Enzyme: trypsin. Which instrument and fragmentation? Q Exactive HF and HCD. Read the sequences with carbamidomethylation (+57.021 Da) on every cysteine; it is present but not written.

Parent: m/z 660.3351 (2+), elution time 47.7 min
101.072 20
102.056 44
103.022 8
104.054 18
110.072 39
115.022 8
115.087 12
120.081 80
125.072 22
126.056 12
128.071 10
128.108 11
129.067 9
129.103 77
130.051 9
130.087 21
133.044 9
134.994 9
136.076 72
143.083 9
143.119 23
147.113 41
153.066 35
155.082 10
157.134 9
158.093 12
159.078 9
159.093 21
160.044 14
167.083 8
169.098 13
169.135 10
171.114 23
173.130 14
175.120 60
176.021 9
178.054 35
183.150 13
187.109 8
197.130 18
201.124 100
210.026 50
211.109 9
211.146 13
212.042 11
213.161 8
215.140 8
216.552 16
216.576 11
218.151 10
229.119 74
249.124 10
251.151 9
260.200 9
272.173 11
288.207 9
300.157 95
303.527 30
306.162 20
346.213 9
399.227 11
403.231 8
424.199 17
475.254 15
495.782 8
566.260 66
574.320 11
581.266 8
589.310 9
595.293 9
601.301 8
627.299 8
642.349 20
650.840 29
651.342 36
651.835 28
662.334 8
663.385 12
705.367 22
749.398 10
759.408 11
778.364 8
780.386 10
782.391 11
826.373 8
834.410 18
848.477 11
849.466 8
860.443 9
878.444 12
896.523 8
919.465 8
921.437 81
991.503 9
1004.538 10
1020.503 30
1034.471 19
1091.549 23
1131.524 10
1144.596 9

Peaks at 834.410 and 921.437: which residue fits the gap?
Peak-to-peak difference 87.027; matches serine (S), residue mass 87.032.

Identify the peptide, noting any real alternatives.
1. DIAVSEMVEQAK (confidence 99%)

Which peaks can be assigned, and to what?
a2 201.124
b3 300.157
y8 921.437
y1-18 129.103
b2 229.119
imm(E) 102.056
y1 147.113
y9 1020.503
y10 1091.549
y6 705.367
y1-17 130.087
imm(Q) 101.072
y7 834.410
imm(M) 104.054
y4 475.254
y5 574.320
b4 399.227
y2 218.151
b2-18 211.109
y3 346.213

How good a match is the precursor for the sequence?
Against the calculated m/z of 660.3292, the error is +8.9 ppm.

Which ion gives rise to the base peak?
Ion: a2. m/z: 201.124. Corresponds to the first 2 residues (DI), charge 1+, minus CO.

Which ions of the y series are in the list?
y1, y2, y3, y4, y5, y6, y7, y8, y9 and y10.